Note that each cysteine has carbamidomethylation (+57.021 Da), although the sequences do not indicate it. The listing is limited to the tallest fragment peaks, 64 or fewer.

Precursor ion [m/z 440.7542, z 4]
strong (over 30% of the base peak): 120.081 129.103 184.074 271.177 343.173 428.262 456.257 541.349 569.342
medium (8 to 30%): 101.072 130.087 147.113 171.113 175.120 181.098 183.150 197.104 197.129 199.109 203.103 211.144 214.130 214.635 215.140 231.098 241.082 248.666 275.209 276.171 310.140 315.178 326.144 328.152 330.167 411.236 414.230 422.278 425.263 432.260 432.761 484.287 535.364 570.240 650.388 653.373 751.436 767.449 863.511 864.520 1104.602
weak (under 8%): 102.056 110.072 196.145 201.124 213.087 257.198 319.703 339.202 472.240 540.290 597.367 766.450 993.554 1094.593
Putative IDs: {"GRELLPTEITDLFKK": "99%"}
Modifications: none
Calculated monoisotopic mass: 1758.9880 Da
Mass error: -0.2 ppm
Explained intensity: 71%
Bond coverage: 12 of 14
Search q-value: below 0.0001
Neutral mass: 1758.988 Da
Residues whose order the peaks leave open: G1-R2, P6-T7
Fragment assignments: Imm-E (102.056); Imm-F (120.081); y1-H2O (129.103); y1-NH3 (130.087); y1 (147.113); int. PT-CO (171.113); int. PT-H2O (181.098); int. LP-CO (183.150); b2-NH3 (197.104); int. IT-H2O (197.129); int. PT (199.109); int. TE-CO (203.103); int. LP (211.144); int. TE-H2O (213.087); b2 (214.130); int. IT (215.140); int. TE (231.098); y2-H2O (257.198); y2 (275.209); b5-H2O++ (276.171); int. PTE-H2O (310.140); a3 (315.178); b3-NH3 (326.144); int. PTE (328.152); int. ITD (330.167); b3 (343.173); y3 (422.278); a4 (428.262); y7++ (432.761); b4 (456.257); y4 (535.364); a5 (541.349); b5 (569.342); y5 (650.388); y6 (751.436); b7 (767.449); y7 (864.520); y8 (993.554)

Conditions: The analysed material came from Neurospora crassa. Digestion enzyme: trypsin. Instrument: Q Exactive.